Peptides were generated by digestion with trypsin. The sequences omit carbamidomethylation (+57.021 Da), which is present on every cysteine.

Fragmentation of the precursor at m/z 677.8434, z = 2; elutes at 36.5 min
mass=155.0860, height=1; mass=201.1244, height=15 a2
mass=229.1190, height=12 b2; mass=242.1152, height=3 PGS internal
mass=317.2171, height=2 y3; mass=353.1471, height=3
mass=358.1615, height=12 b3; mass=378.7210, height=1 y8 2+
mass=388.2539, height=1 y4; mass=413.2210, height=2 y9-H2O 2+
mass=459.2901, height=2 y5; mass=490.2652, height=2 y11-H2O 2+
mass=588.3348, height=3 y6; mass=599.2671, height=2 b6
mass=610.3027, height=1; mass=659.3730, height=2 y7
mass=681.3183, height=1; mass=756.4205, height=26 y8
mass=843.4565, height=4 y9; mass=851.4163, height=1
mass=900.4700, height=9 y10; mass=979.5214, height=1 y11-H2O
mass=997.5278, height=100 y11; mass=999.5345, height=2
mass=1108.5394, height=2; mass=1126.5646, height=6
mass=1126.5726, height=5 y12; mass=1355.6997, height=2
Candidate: DIEPGSPAEAAGLK
Match confidence: 99%
Modifications: none | Calculated monoisotopic mass: 1353.6776 Da | Explained intensity: 91% | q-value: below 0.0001 | Observed mass: 1353.672 Da | Order taken from the database: D1-I2, G12-K14